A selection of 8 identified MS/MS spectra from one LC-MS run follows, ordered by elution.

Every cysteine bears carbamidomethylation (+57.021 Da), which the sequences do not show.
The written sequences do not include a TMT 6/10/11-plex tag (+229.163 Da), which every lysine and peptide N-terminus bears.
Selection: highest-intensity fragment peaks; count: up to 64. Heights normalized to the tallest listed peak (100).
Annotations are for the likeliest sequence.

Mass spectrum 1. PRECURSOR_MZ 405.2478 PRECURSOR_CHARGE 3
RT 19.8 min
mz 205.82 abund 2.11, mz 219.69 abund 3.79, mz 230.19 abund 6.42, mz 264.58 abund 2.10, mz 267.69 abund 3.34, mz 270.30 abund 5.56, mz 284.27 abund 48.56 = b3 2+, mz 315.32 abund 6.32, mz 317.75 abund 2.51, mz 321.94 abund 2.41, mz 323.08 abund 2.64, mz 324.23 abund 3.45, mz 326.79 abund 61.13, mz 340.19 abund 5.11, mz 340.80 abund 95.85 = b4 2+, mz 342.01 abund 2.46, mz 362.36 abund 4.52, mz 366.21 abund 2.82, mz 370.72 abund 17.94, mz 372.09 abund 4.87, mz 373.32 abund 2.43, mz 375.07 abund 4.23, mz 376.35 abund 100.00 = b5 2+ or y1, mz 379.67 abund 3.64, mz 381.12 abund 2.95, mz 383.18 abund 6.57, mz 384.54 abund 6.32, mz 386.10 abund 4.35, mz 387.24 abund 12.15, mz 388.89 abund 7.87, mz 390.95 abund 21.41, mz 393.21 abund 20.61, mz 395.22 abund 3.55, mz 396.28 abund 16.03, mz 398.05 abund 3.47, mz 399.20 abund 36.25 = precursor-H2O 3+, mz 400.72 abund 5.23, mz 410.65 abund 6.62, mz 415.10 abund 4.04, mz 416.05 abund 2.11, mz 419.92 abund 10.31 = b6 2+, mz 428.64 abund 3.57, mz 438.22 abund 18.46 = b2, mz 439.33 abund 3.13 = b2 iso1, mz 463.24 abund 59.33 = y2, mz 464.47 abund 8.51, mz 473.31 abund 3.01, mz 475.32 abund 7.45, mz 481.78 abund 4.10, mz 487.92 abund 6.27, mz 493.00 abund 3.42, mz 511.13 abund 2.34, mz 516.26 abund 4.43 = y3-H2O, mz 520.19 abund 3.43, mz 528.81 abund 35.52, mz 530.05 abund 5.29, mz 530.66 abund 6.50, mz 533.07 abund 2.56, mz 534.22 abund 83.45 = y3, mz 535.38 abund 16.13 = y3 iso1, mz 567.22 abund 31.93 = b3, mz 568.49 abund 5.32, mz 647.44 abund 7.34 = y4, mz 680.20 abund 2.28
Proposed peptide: AHEIASK
Chance of being right: 98%
Order taken from the database: A1-H2

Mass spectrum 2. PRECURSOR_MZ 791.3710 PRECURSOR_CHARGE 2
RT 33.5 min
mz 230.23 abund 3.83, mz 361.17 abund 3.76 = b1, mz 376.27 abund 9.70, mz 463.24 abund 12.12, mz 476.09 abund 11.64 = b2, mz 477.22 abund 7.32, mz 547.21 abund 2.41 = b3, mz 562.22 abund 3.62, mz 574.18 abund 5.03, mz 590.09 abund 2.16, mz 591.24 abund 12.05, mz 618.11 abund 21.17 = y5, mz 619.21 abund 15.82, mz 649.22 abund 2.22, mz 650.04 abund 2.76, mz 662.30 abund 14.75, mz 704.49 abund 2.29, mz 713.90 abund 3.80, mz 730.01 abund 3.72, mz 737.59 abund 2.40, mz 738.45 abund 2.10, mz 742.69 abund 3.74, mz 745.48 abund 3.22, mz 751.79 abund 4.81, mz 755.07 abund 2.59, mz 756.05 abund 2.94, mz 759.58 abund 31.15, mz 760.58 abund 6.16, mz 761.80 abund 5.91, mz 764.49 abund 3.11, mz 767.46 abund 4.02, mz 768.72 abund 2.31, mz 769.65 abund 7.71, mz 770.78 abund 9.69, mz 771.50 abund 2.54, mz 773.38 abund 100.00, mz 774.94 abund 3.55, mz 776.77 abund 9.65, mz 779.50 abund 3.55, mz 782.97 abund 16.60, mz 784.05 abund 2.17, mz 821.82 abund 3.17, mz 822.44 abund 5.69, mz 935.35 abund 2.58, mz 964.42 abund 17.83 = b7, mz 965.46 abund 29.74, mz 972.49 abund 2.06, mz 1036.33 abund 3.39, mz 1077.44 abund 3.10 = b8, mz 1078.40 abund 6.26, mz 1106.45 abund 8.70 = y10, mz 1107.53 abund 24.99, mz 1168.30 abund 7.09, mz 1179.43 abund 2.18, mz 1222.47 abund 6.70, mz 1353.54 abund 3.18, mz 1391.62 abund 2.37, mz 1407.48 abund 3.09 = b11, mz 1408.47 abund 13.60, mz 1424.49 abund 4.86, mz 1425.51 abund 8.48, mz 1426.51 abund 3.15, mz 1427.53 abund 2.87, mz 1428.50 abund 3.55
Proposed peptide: MDATSNDITNDR
Chance of being right: 90%
Order taken from the database: T4-D7, T9-D11

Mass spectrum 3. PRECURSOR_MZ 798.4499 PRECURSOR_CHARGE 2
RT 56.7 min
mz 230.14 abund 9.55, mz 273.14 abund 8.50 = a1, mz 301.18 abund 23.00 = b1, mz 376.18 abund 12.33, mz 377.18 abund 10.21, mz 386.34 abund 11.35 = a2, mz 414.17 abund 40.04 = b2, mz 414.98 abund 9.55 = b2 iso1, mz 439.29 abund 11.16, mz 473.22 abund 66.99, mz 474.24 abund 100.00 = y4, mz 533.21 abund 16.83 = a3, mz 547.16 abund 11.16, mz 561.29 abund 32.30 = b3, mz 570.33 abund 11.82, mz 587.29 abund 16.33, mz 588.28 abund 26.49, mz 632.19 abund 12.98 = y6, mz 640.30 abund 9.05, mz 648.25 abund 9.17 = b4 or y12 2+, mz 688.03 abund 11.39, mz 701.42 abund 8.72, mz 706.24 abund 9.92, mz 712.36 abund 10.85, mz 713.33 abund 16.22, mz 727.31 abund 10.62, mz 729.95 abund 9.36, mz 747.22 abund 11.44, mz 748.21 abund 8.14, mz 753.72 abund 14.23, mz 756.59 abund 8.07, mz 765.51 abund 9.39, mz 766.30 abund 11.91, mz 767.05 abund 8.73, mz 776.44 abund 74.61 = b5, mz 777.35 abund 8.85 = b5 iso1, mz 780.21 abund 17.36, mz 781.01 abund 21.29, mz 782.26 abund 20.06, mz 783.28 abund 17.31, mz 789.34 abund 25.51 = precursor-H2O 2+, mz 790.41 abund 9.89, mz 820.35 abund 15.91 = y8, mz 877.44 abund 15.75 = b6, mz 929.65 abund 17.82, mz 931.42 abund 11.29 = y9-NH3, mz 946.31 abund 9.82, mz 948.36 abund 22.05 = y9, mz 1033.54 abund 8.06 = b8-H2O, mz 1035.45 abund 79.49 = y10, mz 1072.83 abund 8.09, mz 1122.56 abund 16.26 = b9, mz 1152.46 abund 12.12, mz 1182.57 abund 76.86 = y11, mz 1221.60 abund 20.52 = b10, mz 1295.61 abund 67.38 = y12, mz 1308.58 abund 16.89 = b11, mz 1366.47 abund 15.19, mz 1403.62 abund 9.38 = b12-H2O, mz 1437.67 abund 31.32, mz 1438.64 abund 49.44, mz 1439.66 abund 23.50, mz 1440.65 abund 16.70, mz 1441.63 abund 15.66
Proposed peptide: ALFSQTSSAVSLR
Chance of being right: 99%
Order taken from the database: S8-A9, L12-R13

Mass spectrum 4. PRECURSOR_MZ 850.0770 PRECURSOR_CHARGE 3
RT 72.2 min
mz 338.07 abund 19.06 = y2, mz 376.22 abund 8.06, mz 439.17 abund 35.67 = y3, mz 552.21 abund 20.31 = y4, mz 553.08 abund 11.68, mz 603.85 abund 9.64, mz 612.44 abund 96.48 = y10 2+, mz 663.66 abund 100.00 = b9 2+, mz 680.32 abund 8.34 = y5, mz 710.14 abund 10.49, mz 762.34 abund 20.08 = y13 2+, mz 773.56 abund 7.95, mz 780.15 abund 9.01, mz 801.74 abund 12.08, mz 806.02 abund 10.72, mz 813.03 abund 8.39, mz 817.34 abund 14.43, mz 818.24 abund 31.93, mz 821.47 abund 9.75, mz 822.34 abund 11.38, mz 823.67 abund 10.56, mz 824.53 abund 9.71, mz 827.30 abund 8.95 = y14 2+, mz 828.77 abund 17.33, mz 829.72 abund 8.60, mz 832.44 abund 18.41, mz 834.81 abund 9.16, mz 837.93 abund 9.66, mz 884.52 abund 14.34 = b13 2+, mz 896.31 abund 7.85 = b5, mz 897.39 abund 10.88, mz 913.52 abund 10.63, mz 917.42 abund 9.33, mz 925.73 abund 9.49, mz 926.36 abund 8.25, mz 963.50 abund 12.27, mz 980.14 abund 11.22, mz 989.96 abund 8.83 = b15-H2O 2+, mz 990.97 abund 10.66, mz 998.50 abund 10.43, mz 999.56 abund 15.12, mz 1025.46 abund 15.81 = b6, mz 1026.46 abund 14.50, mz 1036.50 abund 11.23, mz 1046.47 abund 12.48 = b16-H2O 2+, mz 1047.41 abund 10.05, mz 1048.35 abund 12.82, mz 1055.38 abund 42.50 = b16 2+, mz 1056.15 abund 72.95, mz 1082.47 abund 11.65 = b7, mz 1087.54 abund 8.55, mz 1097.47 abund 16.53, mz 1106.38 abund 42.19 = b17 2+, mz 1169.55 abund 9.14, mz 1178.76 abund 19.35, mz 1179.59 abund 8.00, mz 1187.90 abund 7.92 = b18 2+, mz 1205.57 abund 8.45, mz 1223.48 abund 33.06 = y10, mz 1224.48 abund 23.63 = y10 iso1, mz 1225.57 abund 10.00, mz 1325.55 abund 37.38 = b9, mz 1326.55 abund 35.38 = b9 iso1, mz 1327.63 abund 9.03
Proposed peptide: VAFYWEGNEPEDTTQITYR
Chance of being right: 99%
Order taken from the database: V1-W5, N8-E9, P10-T13

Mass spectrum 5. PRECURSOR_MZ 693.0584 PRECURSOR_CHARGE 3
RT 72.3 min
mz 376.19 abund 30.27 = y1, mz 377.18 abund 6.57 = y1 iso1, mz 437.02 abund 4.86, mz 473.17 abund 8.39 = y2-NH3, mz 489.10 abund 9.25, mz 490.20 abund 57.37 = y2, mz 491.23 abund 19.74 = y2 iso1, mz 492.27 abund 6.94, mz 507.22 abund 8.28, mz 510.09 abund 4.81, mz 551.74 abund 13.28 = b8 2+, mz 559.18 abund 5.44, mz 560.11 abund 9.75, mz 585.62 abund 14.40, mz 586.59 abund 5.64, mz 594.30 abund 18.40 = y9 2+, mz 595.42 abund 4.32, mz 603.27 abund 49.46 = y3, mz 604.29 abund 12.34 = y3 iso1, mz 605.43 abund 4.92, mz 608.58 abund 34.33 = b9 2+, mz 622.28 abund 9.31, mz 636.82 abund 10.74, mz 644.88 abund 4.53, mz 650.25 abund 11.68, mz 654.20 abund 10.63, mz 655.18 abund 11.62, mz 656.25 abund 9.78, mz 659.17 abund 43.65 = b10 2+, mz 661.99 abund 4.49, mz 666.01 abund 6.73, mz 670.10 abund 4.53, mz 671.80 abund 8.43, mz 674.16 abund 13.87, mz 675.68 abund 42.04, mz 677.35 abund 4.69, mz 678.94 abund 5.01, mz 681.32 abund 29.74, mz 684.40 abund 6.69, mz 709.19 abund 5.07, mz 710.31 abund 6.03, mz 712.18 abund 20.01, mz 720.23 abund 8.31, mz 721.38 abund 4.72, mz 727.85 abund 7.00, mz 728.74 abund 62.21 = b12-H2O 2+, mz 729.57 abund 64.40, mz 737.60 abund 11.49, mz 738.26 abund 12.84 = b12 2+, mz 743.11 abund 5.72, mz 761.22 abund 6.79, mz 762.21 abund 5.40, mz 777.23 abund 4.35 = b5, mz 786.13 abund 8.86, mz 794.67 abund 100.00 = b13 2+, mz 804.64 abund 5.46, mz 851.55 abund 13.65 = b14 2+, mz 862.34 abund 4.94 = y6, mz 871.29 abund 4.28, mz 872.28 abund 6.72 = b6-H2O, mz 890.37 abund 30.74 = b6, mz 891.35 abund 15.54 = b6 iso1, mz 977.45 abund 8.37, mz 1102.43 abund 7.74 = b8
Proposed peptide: LEM[Oxidation]ASLPDLTSAINK
Chance of being right: 99%
Order taken from the database: L1-S5, P7-D8, S11-A12

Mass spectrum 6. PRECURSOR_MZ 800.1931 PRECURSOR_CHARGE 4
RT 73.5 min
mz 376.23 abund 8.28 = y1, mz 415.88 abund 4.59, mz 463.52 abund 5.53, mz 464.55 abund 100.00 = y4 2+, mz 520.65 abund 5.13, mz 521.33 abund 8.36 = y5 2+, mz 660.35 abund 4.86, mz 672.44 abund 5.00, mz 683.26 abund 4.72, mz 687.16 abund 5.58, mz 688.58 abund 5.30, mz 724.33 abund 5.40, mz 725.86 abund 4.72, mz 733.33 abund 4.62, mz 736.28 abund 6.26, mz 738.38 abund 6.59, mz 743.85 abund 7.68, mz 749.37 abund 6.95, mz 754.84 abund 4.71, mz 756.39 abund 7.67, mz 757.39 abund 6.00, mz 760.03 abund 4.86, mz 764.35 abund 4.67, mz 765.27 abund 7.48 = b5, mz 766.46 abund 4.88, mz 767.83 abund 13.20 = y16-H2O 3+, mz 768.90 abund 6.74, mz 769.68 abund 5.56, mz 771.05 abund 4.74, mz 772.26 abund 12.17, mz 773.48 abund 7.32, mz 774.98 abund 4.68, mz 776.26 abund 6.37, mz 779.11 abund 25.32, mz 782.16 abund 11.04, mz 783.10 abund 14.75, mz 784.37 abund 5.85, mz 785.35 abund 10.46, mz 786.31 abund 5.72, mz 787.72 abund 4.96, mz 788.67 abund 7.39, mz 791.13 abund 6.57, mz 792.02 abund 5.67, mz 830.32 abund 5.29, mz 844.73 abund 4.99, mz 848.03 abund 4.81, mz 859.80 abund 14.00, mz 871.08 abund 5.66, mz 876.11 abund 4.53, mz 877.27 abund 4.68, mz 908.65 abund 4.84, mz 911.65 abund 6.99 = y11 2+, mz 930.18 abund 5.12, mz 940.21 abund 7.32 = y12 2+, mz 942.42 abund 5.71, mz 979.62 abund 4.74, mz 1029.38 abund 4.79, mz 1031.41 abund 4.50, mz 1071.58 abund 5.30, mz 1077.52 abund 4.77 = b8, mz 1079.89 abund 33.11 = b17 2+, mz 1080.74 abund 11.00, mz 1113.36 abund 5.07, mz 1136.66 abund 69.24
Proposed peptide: YFPAGNVVNQGYFEENVLPPKK
Chance of being right: 99%
Order taken from the database: Y1-G5, N6-V8, N9-Q10, Y12-V17, P19-K21

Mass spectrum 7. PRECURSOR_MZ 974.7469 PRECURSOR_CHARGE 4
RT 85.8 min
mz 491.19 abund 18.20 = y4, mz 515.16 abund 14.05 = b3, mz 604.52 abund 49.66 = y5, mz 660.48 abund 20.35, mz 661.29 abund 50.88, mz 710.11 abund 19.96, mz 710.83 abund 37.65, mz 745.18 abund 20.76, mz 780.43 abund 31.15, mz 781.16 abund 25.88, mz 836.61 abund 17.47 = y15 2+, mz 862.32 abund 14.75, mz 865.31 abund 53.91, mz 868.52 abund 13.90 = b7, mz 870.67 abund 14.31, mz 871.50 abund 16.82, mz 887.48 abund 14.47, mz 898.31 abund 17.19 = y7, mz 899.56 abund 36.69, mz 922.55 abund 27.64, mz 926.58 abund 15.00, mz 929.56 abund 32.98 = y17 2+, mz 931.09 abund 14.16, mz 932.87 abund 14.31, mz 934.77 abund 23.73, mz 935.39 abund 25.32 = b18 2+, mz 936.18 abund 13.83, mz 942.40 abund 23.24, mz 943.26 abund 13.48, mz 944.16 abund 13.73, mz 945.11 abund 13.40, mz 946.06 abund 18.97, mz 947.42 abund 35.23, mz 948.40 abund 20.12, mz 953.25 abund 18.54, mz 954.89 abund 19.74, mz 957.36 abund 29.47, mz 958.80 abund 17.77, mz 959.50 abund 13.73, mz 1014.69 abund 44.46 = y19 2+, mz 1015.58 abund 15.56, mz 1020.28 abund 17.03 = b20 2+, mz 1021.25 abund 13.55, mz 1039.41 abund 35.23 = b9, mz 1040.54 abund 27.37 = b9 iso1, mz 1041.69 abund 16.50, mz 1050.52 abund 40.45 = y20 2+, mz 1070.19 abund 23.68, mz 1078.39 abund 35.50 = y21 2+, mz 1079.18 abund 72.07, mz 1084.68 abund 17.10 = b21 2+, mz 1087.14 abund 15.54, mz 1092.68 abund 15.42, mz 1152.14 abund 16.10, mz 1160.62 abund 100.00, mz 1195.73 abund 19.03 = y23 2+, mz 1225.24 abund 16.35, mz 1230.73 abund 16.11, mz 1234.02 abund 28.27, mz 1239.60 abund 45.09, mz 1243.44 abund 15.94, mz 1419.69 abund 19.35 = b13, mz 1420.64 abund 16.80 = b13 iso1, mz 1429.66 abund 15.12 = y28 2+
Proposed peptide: VGEPGQAGNPALVSAYGAGLEGGTTGIQSEFFINTTR
Chance of being right: 90%
Order taken from the database: V1-E3, P4-A7, G8-N9, P10-V13, A15-Y16, G19-L20, G23-E30, N34-R37

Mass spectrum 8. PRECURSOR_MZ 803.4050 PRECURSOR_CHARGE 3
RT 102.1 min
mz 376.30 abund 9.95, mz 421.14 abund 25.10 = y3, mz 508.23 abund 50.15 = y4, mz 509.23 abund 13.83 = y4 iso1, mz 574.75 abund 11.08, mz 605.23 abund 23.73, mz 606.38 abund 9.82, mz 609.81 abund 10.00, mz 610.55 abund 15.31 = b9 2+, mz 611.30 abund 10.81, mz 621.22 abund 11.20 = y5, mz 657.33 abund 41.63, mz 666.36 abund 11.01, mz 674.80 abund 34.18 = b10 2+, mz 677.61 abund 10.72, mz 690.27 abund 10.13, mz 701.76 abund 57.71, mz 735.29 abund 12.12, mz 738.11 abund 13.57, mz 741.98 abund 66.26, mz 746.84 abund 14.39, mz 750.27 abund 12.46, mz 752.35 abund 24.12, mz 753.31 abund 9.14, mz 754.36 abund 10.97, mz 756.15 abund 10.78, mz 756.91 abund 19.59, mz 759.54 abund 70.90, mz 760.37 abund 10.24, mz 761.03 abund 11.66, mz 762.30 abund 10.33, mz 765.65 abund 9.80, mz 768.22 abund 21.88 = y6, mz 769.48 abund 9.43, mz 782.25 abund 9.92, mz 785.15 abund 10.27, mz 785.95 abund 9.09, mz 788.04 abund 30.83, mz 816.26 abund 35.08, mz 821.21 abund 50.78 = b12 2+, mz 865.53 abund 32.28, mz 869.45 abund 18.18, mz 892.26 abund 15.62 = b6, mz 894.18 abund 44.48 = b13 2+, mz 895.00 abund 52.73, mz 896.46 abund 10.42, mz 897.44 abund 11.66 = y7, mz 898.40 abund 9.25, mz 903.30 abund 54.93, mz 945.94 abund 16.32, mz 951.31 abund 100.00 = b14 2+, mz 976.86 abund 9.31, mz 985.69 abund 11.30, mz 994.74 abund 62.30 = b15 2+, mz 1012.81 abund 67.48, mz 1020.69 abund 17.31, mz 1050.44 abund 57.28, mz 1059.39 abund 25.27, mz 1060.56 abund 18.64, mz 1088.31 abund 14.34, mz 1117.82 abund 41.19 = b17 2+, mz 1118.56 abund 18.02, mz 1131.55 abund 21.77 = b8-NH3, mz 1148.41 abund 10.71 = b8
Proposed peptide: ESTMTLQQAEYEFLSFVR
Chance of being right: 90%
Order taken from the database: E1-L6, F16-V17

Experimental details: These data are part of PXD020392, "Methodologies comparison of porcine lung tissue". The sample was taken from Sus scrofa domesticus. The study compares lung proteomes of control pigs and pigs that breathed hydrogen sulfide, using this as a test case for MS2, SPS-MS3 and real-time-search MS3 acquisition of TMT-labelled peptides. All conditions are pooled in one TMT 11-plex, so each run holds a mix of control and H2S samples and differs only in acquisition method. Enzyme: trypsin. Acquisition details: instrument Orbitrap Fusion Lumos, fragmentation CID. Fragments were measured at unit resolution, so match them within 0.5 m/z.